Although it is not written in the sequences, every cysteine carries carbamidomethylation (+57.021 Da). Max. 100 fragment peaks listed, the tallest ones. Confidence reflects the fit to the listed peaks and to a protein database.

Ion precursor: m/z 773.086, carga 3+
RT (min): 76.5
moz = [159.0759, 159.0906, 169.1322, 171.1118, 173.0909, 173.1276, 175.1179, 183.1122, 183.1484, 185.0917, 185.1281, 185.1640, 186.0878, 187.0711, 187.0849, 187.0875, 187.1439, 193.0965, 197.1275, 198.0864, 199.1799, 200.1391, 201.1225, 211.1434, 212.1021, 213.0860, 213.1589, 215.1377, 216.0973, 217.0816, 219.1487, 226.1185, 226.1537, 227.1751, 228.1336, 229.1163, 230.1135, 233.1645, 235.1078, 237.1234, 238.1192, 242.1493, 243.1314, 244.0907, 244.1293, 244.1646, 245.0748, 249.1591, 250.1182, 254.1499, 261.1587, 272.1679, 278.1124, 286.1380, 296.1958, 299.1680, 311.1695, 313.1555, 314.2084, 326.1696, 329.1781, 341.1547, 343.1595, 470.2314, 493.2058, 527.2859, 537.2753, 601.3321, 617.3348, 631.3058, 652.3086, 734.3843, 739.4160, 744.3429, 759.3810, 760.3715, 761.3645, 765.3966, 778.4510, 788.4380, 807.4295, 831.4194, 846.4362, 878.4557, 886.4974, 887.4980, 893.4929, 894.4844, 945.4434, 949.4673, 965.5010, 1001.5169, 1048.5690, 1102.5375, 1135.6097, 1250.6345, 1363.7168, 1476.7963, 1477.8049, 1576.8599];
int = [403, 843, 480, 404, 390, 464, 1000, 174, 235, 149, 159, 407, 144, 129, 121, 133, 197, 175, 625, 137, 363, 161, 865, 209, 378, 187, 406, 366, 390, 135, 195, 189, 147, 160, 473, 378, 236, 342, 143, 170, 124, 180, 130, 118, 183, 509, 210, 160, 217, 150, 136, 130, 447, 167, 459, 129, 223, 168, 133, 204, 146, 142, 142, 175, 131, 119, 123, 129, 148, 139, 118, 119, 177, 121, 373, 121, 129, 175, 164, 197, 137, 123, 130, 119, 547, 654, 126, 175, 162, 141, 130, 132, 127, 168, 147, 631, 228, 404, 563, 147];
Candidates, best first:
* ATGTTNPVVLIDEIDKLGTGFR [99%]
Modified residues: none
Cleavages seen: 12 of 21
Species: Phaeodactylum tricornutum
Order taken from the database: A1-T2, T4-N6, P7-V8, E13-I14, K16-L17, G18-F21
Peak annotations: y1 at 175.1179, y5 at 537.2753, y7 at 778.4510, y8 at 893.4929, y10 at 1135.6097, y11 at 1250.6345, y12 at 1363.7168, y13 at 1476.7963, y14^2 at 788.4380, y16^2 at 886.4974, b2 at 173.0909, b3 at 230.1135, b3-18 at 212.1021, y13 isotope at 1477.8049

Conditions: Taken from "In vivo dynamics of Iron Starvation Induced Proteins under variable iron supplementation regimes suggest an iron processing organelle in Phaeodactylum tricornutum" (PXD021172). Origin (species): Phaeodactylum tricornutum. Experimental condition: material: cells. The sample was digested using trypsin. For these measurements the instrument was Q Exactive Plus.